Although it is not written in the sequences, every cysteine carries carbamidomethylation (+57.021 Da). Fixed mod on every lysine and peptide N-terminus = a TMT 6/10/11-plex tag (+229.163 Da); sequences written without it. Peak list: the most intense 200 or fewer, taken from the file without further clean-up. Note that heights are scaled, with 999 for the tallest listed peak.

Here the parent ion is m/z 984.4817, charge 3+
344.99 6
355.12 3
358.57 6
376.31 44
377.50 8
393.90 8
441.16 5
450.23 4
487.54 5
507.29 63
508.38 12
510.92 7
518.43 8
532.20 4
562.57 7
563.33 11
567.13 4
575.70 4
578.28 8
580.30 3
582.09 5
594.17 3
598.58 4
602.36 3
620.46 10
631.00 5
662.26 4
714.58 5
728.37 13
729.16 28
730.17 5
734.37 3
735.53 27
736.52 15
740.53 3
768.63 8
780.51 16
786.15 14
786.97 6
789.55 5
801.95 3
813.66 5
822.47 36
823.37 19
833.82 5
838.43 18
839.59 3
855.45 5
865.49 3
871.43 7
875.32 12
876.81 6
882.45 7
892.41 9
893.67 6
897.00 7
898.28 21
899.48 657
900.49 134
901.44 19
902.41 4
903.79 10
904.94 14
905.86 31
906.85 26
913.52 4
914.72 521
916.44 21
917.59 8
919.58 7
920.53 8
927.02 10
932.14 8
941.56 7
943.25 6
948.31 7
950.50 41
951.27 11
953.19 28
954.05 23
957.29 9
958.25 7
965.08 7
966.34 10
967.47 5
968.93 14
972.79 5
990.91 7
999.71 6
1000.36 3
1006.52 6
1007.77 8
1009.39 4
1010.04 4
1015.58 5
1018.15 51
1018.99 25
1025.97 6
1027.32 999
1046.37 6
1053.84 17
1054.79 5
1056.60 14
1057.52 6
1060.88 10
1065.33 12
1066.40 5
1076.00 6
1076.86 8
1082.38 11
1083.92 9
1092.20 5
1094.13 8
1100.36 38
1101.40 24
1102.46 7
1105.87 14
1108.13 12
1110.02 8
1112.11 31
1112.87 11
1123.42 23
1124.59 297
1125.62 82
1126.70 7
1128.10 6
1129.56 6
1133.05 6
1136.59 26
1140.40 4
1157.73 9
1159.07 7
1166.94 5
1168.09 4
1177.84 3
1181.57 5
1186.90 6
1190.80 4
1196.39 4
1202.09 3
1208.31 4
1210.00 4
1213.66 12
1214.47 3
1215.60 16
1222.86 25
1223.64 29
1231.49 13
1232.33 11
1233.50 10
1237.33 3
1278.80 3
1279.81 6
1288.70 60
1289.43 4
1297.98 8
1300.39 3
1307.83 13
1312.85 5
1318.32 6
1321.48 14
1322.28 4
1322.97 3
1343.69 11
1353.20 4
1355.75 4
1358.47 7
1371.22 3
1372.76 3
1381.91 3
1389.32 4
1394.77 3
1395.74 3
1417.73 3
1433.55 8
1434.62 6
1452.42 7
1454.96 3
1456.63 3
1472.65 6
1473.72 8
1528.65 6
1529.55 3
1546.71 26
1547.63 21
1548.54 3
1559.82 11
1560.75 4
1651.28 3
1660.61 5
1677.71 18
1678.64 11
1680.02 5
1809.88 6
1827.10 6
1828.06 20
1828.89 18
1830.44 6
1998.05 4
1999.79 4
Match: QENQGLPGAPGNSEQDFMSDLMK
Reliability: high, 99%
Competing matches: none
Modifications: only the fixed ones | Mass error: +0.9 ppm | Protein: Amyloid beta A4 precursor protein-binding family B member 1-interacting protein (Apbb1ip, Q8R5A3) | Taxon: Mus musculus | Residues whose order the peaks leave open: Q1-Q4, G5-L6, P7-A9, P10-M18, D20-L21
Fragment assignments:
m/z 376.31: y1 +K
m/z 507.29: y2 +M
m/z 735.53: y4 +DL
m/z 822.47: y5 +S
m/z 914.72: y14²⁺
m/z 1027.32: y17²⁺ +PGA
m/z 1112.11: y19²⁺ +GL
m/z 899.48: b6
m/z 1124.59: b9 +PGA
m/z 1018.15: y17-H2O²⁺
m/z 377.50: y1 iso1
m/z 508.38: y2 iso1
m/z 736.52: y4 iso1
m/z 823.37: y5 iso1
m/z 900.49: b6 iso1
m/z 1125.62: b9 iso1

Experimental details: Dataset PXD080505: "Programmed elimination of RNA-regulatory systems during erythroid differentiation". Species listed for the study: Homo sapiens and Mus musculus. The study asks how the CTLH (GID) ubiquitin ligase complex, directed by YPEL5, eliminates RNA-regulatory proteins during late erythropoiesis. These runs are the 12 basic reversed-phase fractions of one TMT-multiplexed proteomics experiment on sorted blood reticulocytes, apparently comparing mice deficient in UBE2H or MAEA (CTLH pathway components) with controls. Recorded for this sample: material: sorted blood reticulocytes; method: TMT multiplexed, SPS-MS3 with FAIMS; fraction: BPRP fraction 11. Digestion protease: trypsin. Fragmented using CID. MS2 resolution: low (0.5 m/z tolerance).